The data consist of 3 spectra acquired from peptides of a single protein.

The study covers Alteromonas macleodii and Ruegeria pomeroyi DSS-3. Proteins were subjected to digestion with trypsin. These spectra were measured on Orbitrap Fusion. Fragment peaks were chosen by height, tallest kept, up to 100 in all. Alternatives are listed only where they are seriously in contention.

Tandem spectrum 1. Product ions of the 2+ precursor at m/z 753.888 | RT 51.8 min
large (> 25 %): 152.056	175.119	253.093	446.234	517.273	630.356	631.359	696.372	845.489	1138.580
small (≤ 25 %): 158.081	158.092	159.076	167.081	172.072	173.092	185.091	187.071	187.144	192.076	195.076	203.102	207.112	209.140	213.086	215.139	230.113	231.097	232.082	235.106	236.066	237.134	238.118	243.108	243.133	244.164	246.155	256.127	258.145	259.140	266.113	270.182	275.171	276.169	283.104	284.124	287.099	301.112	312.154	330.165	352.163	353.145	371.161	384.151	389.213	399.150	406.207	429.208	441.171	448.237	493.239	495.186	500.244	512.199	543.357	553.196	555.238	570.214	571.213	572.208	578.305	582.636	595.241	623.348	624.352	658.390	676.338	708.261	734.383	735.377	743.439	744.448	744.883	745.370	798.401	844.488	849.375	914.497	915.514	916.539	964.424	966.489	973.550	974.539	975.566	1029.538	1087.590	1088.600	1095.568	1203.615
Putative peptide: DHVPERDDLIAAR
How sure: confident, 99%
Other candidates: none
Identified fragments: 696.372 = y12++; 175.119 = y1+; 253.093 = b2+; 1138.580 = y10-NH3+; 578.305 = y10++; 543.357 = y5+; 352.163 = b3+; 744.883 = precursor-H2O++; 964.424 = b8+; 658.390 = y6+; 158.092 = y1-NH3+; 500.244 = internal RDDL; 849.375 = b7+; 745.370 = precursor-NH3++; 246.155 = y2+

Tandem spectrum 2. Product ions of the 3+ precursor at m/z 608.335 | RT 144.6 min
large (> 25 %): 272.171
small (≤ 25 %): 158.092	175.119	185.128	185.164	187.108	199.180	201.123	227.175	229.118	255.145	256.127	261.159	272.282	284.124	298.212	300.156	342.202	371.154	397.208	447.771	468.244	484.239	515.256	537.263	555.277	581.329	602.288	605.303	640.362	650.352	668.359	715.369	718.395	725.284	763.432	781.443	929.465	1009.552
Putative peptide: SPADIAILLDVISGADPR
How sure: confident, 99%
Other candidates: none
Identified fragments: 272.171 = y2+; 602.288 = y6+; 668.359 = b7+; 555.277 = b6+; 781.443 = b8+; 515.256 = y5+; 175.119 = y1+; 715.369 = y7+; 1009.552 = b10+; 484.239 = b5+; 342.202 = internal LLD; 284.124 = internal PAD; 229.118 = internal DI; 255.145 = y2-NH3+; 371.154 = b4+; 201.123 = internal IS; 468.244 = internal PADIA; 397.208 = internal PADI; 929.465 = y9+; 537.263 = b6-H2O+; 650.352 = b7-H2O+; 227.175 = internal IL; 581.329 = internal PADIAI; 640.362 = a7+; 185.128 = internal IA; 158.092 = y1-NH3+; 199.180 = internal IL-CO; 256.127 = b3+; 298.212 = internal IAI; 763.432 = b8-H2O+; 300.156 = internal ADI

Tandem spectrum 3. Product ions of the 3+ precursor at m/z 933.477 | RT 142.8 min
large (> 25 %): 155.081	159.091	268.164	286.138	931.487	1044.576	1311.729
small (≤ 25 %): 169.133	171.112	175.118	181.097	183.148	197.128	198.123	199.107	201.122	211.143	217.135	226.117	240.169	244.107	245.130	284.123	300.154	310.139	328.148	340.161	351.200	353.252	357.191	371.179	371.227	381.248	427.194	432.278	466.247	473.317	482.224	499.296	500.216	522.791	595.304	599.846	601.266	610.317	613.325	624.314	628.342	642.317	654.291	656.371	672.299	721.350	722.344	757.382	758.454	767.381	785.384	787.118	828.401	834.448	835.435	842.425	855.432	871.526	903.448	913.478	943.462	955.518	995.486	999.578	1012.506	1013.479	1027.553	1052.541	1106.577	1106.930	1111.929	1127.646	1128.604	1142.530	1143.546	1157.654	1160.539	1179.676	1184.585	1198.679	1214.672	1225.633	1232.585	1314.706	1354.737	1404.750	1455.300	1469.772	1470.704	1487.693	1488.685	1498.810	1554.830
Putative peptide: LGWLGDWGGAFPTEPGILPLC[+57.0215]ETALK
How sure: confident, 99%
Other candidates: none
Identified fragments: 931.487 = y8+; 268.164 = internal PGI; 1311.729 = y12+; 1044.576 = y9+; 159.091 = W immonium; 310.139 = internal PTE-H2O; 1160.539 = b11+; 656.371 = y12++; 1013.479 = b10+; 466.247 = y8++; 171.112 = b2+; 381.248 = internal PGIL; 357.191 = b3+; 328.148 = internal PTE; 721.350 = y6+; 432.278 = y4+; 672.299 = internal PLC[+57.0215]ETA; 834.448 = y7+; 500.216 = internal PLC[+57.0215]E; 601.266 = internal PLC[+57.0215]ET; 1214.672 = y11+; 522.791 = y9++; 284.123 = internal EPG; 642.317 = b6+; 1488.685 = b14+ isotope; 1487.693 = b14+; 1142.530 = b11-H2O+; 624.314 = b6-H2O+; 482.224 = internal PTEPG; 595.304 = internal PTEPGI; 913.478 = y8-H2O+; 828.401 = b7+; 1157.654 = y10+; 1027.553 = y9-NH3+
Likely co-fragmented peptide: VADLPQNSVTSFDLRPAPAQLAEIAQQLGLDGLRK [z=4] - 286.138 = b3+; 473.317 = y4+; 1127.646 = y10+; 1198.679 = y11+

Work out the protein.
Amidase family protein (SPO2583, Q5LQB0, Ruegeria pomeroyi).

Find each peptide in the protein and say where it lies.
DHVPERDDLIAAR (97-109), SPADIAILLDVISGADPR (219-236), LGWLGDWGGAFPTEPGILPLCETALK (259-284).

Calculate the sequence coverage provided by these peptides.
In residues: 57 of 467, or 12%.